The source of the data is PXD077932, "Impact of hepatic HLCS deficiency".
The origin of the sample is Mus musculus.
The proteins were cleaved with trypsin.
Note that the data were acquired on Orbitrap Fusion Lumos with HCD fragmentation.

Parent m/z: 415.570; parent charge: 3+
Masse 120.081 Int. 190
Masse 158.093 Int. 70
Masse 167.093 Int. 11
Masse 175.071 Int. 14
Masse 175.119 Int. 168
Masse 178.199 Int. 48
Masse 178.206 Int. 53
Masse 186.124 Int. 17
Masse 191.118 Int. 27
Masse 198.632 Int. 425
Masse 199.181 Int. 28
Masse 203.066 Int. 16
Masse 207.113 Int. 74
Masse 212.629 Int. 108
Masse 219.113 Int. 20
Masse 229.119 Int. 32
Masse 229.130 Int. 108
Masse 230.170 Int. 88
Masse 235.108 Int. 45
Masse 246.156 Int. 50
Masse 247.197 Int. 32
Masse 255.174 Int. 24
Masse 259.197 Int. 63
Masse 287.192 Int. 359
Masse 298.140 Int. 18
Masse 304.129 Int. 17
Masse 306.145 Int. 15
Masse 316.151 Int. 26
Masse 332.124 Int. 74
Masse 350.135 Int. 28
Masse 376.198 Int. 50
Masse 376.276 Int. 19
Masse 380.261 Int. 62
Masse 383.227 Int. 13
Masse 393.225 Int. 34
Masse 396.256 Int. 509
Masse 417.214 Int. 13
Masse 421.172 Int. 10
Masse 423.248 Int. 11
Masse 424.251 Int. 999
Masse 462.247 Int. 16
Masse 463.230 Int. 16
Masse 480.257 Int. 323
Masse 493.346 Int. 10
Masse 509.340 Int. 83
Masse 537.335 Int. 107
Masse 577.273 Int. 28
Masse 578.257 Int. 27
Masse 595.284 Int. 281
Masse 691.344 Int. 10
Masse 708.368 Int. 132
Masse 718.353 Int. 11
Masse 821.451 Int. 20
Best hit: (+229.16)-GHLLDSFAR
Estimated confidence: 0.99
Monoisotopic mass: 1243.6876 Da
Explained intensity: 84%
Bonds covered: 8 of 8
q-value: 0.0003
Protein match: Xaa-Pro aminopeptidase 1 (Xpnpep1, Q6P1B1)
Protein positions: 465-473
Measured neutral mass: 1243.688 Da
Marked peaks:
Masse 120.081 Int. 190 imm F
Masse 158.093 Int. 70 y1-NH3
Masse 167.093 Int. 11 ?
Masse 175.071 Int. 14 int(DS-CO)
Masse 175.119 Int. 168 y1
Masse 178.199 Int. 48 ?
Masse 178.206 Int. 53 ?
Masse 186.124 Int. 17 ?
Masse 191.118 Int. 27 int(FA-CO)
Masse 198.632 Int. 425 ?
Masse 199.181 Int. 28 ?
Masse 203.066 Int. 16 int(DS)
Masse 207.113 Int. 74 int(SF-CO)
Masse 212.629 Int. 108 b2++
Masse 219.113 Int. 20 int(FA)
Masse 229.119 Int. 32 int(LD)
Masse 229.130 Int. 108 y2-NH3
Masse 230.170 Int. 88 cleaved tag
Masse 235.108 Int. 45 int(SF)
Masse 246.156 Int. 50 y2
Masse 247.197 Int. 32 ?
Masse 255.174 Int. 24 ?
Masse 259.197 Int. 63 a1
Masse 287.192 Int. 359 b1
Masse 298.140 Int. 18 int(LDS-H2O)
Masse 304.129 Int. 17 ?
Masse 306.145 Int. 15 int(SFA)
Masse 316.151 Int. 26 int(LDS)
Masse 332.124 Int. 74 int(DSF-H2O)
Masse 350.135 Int. 28 int(DSF)
Masse 376.198 Int. 50 y3-NH3
Masse 376.276 Int. 19 ?
Masse 380.261 Int. 62 ?
Masse 383.227 Int. 13 b5++
Masse 393.225 Int. 34 y3
Masse 396.256 Int. 509 a2
Masse 417.214 Int. 13 ?
Masse 421.172 Int. 10 int(DSFA)
Masse 423.248 Int. 11 ?
Masse 424.251 Int. 999 b2
Masse 462.247 Int. 16 y4-H2O
Masse 463.230 Int. 16 y4-NH3
Masse 480.257 Int. 323 y4
Masse 493.346 Int. 10 ?
Masse 509.340 Int. 83 a3
Masse 537.335 Int. 107 b3
Masse 577.273 Int. 28 y5-H2O
Masse 578.257 Int. 27 y5-NH3
Masse 595.284 Int. 281 y5
Masse 691.344 Int. 10 y6-NH3
Masse 708.368 Int. 132 y6
Masse 718.353 Int. 11 ?
Masse 821.451 Int. 20 y7